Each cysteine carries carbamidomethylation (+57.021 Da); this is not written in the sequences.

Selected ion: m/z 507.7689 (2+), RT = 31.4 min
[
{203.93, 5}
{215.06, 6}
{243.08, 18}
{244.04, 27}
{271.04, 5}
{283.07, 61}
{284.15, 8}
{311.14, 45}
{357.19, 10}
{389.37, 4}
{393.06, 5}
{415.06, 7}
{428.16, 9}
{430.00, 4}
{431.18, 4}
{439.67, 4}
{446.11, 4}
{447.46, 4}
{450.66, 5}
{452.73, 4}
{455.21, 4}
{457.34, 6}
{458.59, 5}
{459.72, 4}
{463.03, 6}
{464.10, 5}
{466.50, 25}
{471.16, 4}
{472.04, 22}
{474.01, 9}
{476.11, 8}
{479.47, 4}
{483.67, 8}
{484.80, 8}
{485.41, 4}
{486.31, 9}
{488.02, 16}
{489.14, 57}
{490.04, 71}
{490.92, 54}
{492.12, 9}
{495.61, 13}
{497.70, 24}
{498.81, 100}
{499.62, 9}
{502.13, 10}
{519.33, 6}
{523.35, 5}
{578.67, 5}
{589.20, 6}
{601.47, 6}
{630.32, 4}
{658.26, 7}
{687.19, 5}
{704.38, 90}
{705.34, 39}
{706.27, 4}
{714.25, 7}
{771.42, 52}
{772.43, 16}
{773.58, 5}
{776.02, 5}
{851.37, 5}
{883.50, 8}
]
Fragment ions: y2 +PK = 244.04; y3 +L = 357.19; y4 +A = 428.16; y6 +FE = 704.38; b2 +YF = 311.14; b5 +FEA = 658.26; b6 +L = 771.42; a2 = 283.07; precursor-H2O(2+) = 498.81; y6 iso1 = 705.34; b6 iso1 = 772.43
Suggested sequence: YFFEALPK
Confidence: 98%
Runners-up: n/a
Theoretical neutral mass: 1013.5222 Da

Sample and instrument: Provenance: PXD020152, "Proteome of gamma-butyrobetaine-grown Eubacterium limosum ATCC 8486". Source organism: Eubacterium limosum. Sample conditions: strain: ATCC 8486; genome: CP019962.1; material: cells; treatment: gamma-butyrobetaine as growth substrate; dose: 50 mM; medium: defined anaerobic low salt medium. Digestion enzyme: trypsin. Instrument | Orbitrap Fusion. Low-resolution MS/MS; allow 0.5 m/z on fragment masses.